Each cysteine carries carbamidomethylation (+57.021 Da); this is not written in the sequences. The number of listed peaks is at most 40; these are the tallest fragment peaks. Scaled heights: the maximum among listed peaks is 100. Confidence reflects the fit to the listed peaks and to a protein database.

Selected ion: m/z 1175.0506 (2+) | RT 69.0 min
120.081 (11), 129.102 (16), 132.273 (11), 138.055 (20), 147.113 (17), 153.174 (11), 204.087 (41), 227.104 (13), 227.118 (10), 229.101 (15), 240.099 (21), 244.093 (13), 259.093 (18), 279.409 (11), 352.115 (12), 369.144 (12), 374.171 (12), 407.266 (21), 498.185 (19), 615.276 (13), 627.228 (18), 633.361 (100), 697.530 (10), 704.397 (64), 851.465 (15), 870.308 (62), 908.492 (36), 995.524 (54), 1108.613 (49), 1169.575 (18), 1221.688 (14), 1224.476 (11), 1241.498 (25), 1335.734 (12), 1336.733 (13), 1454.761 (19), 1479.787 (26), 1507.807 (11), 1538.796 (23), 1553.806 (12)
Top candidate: [Gln->pyro-Glu]-QQEEENEGSNILSGFAPEFLK
ID confidence: 0.99
Formula: C103H153N25O38
Monoisotopic mass: 2348.0808 Da
Error: +2.5 ppm
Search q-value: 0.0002
Source protein: Glycinin G2 (GY2, P04405)
Protein's organism: Glycine max
Marked peaks:
- 633.36: y5
- 704.40: y6
- 870.31: b7
- 995.52: y9
- 1108.61: y10
- 908.49: y8
- 1479.79: y14
- 1241.50: b11
- 240.10: b2
- 407.27: y3
- 498.19: b4
- 627.23: b5
- 259.09: int EE
- 147.11: y1
- 129.10: y1-H2O
- 851.47: y7
- 1221.69: y11
- 1336.73: y12 M+1
- 244.09: int EN
- 227.10: int PE
- 369.14: b3
- 374.17: int PEF
- 1335.73: y12
- 352.12: b3-NH3
- 120.08: Imm-F
- 1224.48: b11-NH3

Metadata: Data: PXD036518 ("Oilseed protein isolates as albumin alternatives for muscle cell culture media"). Conditions of this sample: organism: Glycine max; material: soybean protein isolate; extract: alkaline extraction, acid precipitation, soluble at pH 7.2, ultrafiltration 3 kDa. Protein cleavage by trypsin. The instrument in this experiment was Orbitrap Exploris 480; ions were fragmented by HCD.